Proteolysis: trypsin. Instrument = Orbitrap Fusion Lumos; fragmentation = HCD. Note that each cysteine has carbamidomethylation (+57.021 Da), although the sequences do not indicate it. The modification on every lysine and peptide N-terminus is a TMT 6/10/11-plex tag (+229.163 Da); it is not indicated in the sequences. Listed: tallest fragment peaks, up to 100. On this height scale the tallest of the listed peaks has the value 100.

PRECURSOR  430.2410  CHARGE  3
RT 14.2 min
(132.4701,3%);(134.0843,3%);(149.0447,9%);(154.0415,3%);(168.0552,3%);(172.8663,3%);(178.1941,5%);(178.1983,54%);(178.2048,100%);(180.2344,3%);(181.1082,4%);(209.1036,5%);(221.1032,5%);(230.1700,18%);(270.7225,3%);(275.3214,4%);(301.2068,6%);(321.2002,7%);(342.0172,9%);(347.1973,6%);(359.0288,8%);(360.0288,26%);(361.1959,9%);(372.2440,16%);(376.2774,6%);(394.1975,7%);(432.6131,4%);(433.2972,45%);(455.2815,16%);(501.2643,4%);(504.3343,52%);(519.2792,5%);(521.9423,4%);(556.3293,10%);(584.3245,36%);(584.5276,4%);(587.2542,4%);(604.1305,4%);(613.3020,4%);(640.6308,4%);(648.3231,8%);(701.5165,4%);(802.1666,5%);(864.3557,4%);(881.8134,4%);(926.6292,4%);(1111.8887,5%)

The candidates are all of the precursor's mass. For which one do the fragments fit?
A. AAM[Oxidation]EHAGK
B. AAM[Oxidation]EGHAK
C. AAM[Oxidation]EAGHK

The answer is A.

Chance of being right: 99%
Peak annotations: whole tag 230.1700 | b1 301.2068 | y4 2+ 321.2002 | b2 372.2440 | y1 376.2774 | y2 433.2972 | b3-CH4SO 455.2815 | b3-H2O 501.2643 | y3 504.3343 | b3 519.2792 | b4-CH4SO 584.3245 | b4 648.3231